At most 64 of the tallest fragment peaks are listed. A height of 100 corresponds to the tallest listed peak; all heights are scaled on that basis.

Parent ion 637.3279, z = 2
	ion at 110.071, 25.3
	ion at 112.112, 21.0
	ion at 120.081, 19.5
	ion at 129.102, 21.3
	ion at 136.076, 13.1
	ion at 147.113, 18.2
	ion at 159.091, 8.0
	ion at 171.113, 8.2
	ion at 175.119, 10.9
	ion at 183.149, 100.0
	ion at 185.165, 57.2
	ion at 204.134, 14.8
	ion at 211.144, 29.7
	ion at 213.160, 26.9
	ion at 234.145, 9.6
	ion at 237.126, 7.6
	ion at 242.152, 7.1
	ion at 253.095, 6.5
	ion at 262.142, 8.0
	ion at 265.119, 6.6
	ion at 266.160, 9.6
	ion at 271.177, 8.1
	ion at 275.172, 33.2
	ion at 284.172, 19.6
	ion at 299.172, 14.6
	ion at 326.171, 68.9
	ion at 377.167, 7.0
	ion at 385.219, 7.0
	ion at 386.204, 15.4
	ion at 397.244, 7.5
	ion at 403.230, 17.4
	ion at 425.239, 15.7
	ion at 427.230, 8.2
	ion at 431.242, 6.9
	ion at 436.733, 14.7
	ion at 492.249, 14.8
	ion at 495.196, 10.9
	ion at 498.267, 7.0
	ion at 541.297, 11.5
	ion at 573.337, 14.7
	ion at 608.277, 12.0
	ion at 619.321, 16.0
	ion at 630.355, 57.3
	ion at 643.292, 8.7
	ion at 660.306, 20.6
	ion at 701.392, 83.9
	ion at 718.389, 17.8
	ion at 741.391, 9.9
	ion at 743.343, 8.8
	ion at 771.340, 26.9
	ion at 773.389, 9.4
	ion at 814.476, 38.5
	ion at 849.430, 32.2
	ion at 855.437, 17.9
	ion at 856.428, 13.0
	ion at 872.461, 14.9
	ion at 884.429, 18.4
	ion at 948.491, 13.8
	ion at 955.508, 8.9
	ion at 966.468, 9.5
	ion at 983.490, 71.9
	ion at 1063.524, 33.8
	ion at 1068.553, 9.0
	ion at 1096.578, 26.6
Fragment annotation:
y1+	147.113
y2+	284.172
y3+	431.242
y5+	619.321
y6+	718.389
y7+	849.430
y8+	948.491
y9+	1063.524
b2+	211.144
b3+	326.171
b4+	425.239
y1-H2O+	129.102
y2-H2O+	266.160
a2+	183.149
a4+	397.244
immonium H	110.071
immonium F	120.081
Best hit: [+26.0157]-ALDVMVSTFHK (confidence 85%); alternatively something unlisted (confidence 15%)
Mass error: -9.7 ppm
Share of listed intensity explained: 35%
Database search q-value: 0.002
Neutral mass: 1272.641 Da

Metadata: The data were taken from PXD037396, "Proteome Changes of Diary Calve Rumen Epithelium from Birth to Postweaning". The sample was taken from Bos taurus. Experimental condition: strain: Holstein; material: rumen epithelium. The proteins had been digested by trypsin. Instrument and fragmentation method: Q Exactive HF, HCD.